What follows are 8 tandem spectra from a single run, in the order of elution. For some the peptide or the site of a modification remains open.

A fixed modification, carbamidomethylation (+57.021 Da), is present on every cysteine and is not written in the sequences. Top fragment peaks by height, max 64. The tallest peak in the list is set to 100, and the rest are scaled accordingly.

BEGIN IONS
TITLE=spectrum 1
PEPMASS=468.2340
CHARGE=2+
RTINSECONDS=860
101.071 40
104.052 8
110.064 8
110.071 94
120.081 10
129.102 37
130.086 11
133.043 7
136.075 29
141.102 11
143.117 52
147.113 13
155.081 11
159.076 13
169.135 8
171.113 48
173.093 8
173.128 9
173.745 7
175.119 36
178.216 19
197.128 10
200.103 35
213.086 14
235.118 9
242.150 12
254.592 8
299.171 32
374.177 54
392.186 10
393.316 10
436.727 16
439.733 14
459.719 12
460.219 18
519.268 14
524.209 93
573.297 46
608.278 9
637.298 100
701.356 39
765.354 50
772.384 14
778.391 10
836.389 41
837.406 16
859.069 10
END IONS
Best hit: VAQLSM[+15.9949]DR [almost certain]
Peaks accounted for:
mz,ion
101.071,immonium Q
104.052,immonium M
143.117,a2
171.113,b2
175.119,y1
200.103,int AQ
242.150,int QL
299.171,b3
374.177,y6-H2O++
459.719,precursor-NH3++
460.219,y4-CH4SO
524.209,y4
573.297,y5-CH4SO
637.298,y5
701.356,y6-CH4SO
765.354,y6
772.384,y7-CH4SO
836.389,y7
837.406,y7 isotope

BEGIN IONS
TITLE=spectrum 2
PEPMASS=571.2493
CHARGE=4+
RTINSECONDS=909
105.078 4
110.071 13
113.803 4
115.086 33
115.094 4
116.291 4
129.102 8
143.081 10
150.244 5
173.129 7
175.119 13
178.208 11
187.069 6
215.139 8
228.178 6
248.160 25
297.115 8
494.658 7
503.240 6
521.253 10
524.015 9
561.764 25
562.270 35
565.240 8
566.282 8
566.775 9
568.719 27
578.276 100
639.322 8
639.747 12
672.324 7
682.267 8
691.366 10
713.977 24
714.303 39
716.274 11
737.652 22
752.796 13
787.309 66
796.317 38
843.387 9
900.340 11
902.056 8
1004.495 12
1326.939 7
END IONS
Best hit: AADSDHPSSAHSDPESLGGTDTK [highly likely]
Peaks accounted for:
mz,ion
110.071,immonium H
115.086,a2
129.102,y1-H2O
143.081,b2
187.069,int AD
248.160,y2
503.240,y5-H2O
521.253,y5
578.276,y6
639.747,b13++
672.324,y13++
691.366,y7
713.977,y21+++
714.303,y21+++ isotope
737.652,y22+++
752.796,b15++
787.309,b16-H2O++
796.317,b16++
843.387,y17++
1004.495,y10

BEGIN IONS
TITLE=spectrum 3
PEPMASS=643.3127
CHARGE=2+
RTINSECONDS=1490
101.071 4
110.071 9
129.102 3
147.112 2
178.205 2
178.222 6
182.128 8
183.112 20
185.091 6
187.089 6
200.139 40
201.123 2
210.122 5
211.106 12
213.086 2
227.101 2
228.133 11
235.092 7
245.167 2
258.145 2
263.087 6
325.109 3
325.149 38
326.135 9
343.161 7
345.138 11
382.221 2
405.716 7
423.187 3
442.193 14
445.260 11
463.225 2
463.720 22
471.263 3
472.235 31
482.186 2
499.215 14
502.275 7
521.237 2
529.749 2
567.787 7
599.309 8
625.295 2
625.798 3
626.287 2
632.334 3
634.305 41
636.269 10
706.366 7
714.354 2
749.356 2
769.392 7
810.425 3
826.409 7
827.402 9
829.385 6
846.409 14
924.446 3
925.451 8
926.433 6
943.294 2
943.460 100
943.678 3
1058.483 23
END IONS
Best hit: QVDPPLHGPPND [almost certain]
Peaks accounted for:
mz,ion
101.071,a1
110.071,immonium H
185.091,int DP-CO
200.139,a2
210.122,b2-H2O
211.106,b2-NH3
213.086,int DP
228.133,b2
325.149,b3-H2O
326.135,b3-NH3
343.161,b3
345.138,y3
423.187,b4-NH3
442.193,y4
445.260,int PPLH
463.225,y9-H2O++
463.720,y9-NH3++
472.235,y9++
482.186,y5-NH3
499.215,y5
502.275,int PPLHG
521.237,y10-NH3++
529.749,y10++
567.787,b11-H2O++
632.334,b6-H2O
634.305,precursor-H2O++
636.269,y6
749.356,y7
769.392,b7-H2O
826.409,b8-H2O
827.402,b8-NH3
829.385,y8-NH3
846.409,y8
924.446,b9-NH3
925.451,y9-H2O
926.433,y9-NH3
943.460,y9
1058.483,y10

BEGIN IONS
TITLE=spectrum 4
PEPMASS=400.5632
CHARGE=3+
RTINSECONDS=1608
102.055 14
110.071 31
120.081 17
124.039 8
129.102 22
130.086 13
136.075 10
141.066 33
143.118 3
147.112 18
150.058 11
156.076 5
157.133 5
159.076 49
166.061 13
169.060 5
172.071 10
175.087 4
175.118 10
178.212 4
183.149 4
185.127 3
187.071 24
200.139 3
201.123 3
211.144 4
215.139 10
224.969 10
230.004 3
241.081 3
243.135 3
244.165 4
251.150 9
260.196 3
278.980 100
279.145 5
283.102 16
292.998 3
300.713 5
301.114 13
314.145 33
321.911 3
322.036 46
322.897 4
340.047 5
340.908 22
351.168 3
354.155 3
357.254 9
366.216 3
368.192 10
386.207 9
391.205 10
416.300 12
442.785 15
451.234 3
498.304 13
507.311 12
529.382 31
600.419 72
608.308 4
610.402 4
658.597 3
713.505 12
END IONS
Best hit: GEEGNIAIRIK [almost certain]
Peaks accounted for:
mz,ion
102.055,immonium E
129.102,y1-H2O
130.086,y1-NH3
147.112,y1
159.076,a2
169.060,b2-H2O
187.071,b2
200.139,y3-NH3++
260.196,y2
283.102,int EGN-H2O
300.713,y5++
301.114,int EGN
357.254,y6++
416.300,y3
442.785,y8++
498.304,y9-H2O++
507.311,y9++
529.382,y4
600.419,y5
713.505,y6

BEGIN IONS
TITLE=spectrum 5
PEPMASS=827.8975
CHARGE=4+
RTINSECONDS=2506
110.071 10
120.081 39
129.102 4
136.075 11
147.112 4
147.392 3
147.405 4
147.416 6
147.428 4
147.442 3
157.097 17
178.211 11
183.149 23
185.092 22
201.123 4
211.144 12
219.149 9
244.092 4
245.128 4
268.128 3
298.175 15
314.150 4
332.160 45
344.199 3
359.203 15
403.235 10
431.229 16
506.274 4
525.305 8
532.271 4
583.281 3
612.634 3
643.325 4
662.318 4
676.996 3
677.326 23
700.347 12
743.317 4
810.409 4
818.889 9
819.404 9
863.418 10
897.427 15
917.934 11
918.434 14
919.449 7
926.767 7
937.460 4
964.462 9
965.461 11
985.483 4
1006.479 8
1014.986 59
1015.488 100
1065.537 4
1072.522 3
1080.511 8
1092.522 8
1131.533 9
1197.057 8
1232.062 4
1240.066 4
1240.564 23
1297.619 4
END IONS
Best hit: SPFVTSPISMTMPPHGSLQGYQTYGHFPSR as its M+1 isotope [highly likely]
Peaks accounted for:
mz,ion
110.071,immonium H
120.081,immonium F
136.075,immonium Y
157.097,a2
183.149,int PI-CO
185.092,b2
201.123,int VT
211.144,int PI
245.128,y2-NH3
298.175,int SPI
314.150,b3-H2O
332.160,b3
344.199,int PFV
359.203,y3
403.235,a4
431.229,b4
506.274,y4
532.271,b5
643.325,y5
676.996,y18+++
677.326,y18+++ isotope
700.347,y6
863.418,y7
917.934,y16++
918.434,y16++ isotope
964.462,y8
965.461,y8 isotope
1006.479,y18-NH3++
1014.986,y18++
1015.488,y18++ isotope
1080.511,y19++
1092.522,y9
1240.066,y22++
1240.564,y22++ isotope

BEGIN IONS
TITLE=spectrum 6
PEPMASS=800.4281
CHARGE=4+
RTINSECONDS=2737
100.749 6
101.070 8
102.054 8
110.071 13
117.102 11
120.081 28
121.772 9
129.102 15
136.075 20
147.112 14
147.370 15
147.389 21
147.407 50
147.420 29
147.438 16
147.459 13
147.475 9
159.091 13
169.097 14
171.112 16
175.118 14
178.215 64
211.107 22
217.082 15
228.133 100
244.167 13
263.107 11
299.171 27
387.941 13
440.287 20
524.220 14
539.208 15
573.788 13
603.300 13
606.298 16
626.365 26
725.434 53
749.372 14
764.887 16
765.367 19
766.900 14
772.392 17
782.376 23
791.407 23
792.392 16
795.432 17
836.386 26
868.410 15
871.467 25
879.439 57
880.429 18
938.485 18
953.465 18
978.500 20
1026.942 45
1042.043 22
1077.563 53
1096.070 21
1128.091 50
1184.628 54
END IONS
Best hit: VQAASEMLLTAVQEHGAKLEIVSSM[+15.9949]AQAIR as its M+1 isotope [highly likely]
Peaks accounted for:
mz,ion
101.070,immonium Q
102.054,immonium E
110.071,immonium H
175.118,y1
211.107,b2-NH3
228.133,b2
299.171,b3
792.392,y7
795.432,y15++
871.467,y24+++
879.439,y8
880.429,y8 isotope
978.500,y9
1042.043,y19++
1077.563,y20++
1128.091,y21++
1184.628,y22++

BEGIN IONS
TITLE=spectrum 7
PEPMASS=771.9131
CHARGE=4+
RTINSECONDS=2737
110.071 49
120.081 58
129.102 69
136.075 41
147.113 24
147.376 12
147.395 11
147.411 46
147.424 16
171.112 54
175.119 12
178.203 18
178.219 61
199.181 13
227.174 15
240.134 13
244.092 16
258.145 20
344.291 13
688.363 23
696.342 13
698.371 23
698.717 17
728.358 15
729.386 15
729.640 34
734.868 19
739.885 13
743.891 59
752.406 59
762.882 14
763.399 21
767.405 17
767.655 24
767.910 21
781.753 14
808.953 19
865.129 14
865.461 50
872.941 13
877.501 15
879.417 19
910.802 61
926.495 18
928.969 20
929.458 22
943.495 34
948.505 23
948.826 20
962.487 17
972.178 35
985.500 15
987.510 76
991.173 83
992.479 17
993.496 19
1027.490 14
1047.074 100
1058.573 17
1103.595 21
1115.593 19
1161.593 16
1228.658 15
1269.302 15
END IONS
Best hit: LGSSFYSHLPELHIFQIKGEIGNQLEK [almost certain]
Peaks accounted for:
mz,ion
110.071,immonium H
120.081,immonium F
129.102,y1-H2O
136.075,immonium Y
147.113,y1
171.112,b2
240.134,b3-H2O
258.145,b3
688.363,y6
698.371,y18+++
698.717,y18+++ isotope
729.386,y25++++
729.640,y25++++ isotope
734.868,b13++
743.891,y13-NH3++
752.406,y13++
767.405,precursor-H2O++++
767.655,precursor-NH3++++
767.910,precursor-NH3++++ isotope
781.753,y20+++
808.953,y14++
865.129,y22+++
877.501,y15++
879.417,b8
928.969,b16++
929.458,b16++ isotope
972.178,y25+++
985.500,b17++
987.510,y9
991.173,y26+++
992.479,b9
993.496,b9 isotope
1047.074,y18++
1103.595,y19++
1115.593,y10
1228.658,y11

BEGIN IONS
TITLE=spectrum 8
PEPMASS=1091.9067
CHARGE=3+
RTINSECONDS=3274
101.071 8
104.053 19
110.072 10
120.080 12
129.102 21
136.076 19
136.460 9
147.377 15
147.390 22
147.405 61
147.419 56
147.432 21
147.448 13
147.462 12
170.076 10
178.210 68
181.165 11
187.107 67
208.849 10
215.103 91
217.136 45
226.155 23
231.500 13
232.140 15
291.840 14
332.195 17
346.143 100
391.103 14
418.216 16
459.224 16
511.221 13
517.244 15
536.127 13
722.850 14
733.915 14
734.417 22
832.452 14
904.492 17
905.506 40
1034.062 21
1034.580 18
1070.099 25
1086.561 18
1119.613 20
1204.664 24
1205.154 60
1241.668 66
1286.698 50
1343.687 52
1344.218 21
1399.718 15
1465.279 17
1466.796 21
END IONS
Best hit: DVMLENYGNVASLGFPVPKPELISQLEQGK as its M+1 isotope [about even]; else DVMLENYGN[+0.9840]VASLGFPVPKPELISQLEQGK [less likely]
The 1 Da shift has two readings: isotope or deamidation.
Peaks accounted for under the best match:
mz,ion
101.071,immonium Q
104.053,immonium M
120.080,immonium F
129.102,y1-H2O
136.076,immonium Y
187.107,a2
215.103,b2
332.195,y3
346.143,b3
459.224,b4
733.915,y13++
734.417,y13++ isotope
905.506,y16++
1034.062,y19++
1034.580,y19++ isotope
1204.664,y23++
1205.154,y23++ isotope
1241.668,y11
1466.796,y13

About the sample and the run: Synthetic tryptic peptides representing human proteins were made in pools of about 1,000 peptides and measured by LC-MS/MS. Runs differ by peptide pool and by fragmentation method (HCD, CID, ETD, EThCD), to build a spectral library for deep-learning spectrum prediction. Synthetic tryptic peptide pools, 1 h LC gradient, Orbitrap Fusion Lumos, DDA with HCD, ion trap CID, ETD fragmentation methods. Sample details: run type: standard; material: synthetic tryptic peptide pool. The peptide ions were fragmented by HCD. These are synthetic peptides, not a digest.